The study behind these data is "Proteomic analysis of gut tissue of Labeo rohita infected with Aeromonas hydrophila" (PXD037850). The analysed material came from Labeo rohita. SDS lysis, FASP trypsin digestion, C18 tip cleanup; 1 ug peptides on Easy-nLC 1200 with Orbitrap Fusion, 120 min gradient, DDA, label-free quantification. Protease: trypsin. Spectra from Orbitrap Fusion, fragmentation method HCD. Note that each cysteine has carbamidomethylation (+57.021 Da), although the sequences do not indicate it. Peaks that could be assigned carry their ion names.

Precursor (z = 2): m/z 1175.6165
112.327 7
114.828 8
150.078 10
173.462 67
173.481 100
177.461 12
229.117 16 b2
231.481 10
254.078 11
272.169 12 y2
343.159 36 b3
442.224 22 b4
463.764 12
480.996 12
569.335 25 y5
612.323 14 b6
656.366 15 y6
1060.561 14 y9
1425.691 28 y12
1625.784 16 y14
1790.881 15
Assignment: DINVLGLSLSDYYIQSPVTPR 90%
Mods: none
Matched intensity: 43%
Cleavages seen: 10 of 20
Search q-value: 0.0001
Neutral mass: 2349.218 Da